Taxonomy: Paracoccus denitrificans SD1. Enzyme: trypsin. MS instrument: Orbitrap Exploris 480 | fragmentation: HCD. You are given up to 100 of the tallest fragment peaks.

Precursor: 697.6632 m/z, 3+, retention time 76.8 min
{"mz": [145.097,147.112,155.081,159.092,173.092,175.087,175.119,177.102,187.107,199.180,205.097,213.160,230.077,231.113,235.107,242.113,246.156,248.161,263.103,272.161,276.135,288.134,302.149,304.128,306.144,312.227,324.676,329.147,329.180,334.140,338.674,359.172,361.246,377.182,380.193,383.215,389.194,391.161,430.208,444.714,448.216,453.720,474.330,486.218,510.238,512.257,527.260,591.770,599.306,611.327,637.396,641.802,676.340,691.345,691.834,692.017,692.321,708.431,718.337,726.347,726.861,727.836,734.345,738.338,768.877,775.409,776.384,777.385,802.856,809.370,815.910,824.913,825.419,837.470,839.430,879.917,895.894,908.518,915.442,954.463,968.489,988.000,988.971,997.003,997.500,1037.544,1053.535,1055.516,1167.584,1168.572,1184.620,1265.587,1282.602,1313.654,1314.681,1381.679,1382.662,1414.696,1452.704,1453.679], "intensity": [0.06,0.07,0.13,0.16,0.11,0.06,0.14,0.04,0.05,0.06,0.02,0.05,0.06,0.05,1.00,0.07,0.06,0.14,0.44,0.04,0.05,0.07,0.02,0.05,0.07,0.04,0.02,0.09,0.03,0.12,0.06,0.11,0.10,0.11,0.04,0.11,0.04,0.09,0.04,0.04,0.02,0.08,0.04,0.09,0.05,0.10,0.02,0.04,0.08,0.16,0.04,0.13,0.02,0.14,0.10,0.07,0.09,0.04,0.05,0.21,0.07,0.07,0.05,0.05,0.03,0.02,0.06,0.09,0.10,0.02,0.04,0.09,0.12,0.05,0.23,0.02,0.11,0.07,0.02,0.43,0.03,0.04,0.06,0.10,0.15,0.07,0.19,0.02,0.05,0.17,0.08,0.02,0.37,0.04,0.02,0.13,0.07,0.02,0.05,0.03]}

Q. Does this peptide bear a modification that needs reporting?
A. Modifications to report: none.

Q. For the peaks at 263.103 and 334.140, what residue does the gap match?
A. Subtraction gives 71.037, which matches the residue mass of alanine (A) (71.037).

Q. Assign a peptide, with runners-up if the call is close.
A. DFAGFTAVNDVDLDVEHAR (confident)

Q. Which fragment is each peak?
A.
145.097,internal TA-CO
155.081,internal TA-H2O
173.092,internal TA
175.119,y1
177.102,internal GF-CO
205.097,internal GF
230.077,internal ND
235.107,a2
246.156,y2
263.103,b2
272.161,internal TAV
276.135,internal FAG
306.144,a3
329.147,internal VND
334.140,b3
377.182,internal AGFT
383.215,y3
391.161,b4
512.257,y4
527.260,y9 2+
611.327,y5
641.802,y11 2+
691.345,y12 2+
718.337,y13-NH3 2+
726.347,y6
726.861,y13 2+
768.877,y14-NH3 2+
777.385,y14 2+
809.370,b8
839.430,y7
954.463,y8
1053.535,y9
1168.572,y10
1265.587,y11-NH3
1282.602,y11
1381.679,y12
1452.704,y13

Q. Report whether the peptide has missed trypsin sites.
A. Zero.

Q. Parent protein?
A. Amino acid/amide ABC transporter ATP-binding protein 1, HAAT family (Pden_1716, A1B2R9), residues 23 to 41.